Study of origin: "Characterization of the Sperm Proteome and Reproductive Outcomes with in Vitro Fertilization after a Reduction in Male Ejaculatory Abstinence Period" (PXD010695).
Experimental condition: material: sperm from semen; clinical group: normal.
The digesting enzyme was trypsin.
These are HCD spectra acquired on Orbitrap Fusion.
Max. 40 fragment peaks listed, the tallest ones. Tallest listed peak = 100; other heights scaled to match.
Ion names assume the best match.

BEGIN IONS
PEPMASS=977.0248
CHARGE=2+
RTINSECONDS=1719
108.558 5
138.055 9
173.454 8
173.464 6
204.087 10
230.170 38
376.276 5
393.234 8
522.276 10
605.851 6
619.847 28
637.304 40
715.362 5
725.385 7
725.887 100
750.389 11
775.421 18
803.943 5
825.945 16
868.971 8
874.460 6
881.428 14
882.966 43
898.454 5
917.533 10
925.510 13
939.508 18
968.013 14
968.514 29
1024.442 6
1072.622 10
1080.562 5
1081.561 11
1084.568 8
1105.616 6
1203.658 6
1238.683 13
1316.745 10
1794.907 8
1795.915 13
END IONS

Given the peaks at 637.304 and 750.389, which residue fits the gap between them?
They sit 113.085 apart, and that matches leucine or isoleucine (L/I) (residue mass 113.084).

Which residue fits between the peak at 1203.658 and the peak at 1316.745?
Peak-to-peak difference 113.087; matches leucine or isoleucine (L/I), residue mass 113.084.

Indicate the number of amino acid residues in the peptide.
It has 13 residues.

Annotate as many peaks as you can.
- b8++, 725.89
- b11++, 882.97
- b3, 637.30
- tag ion, 230.17
- parent-NH3++, 968.51
- b6++, 619.85
- b9++, 775.42
- b12++, 939.51
- b10++, 825.95
- parent-H2O++, 968.01
- b5, 881.43
- b6, 1238.68
- b4, 750.39
- y8, 1072.62
- y10, 1316.75
- b2, 522.28
- b1, 393.23
- b11-NH3++, 874.46
- y9, 1203.66
- y7, 715.36

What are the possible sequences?
[+229.1629]-YEDLMK[+229.1629]PDVTNLG
Estimated probability: 0.99
Other contenders: nothing close

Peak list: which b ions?
b1, b2, b3, b4, b5, b6, b8, b9, b10, b11 and b12.

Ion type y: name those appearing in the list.
y7, y8, y9 and y10.

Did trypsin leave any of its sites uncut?
None were missed.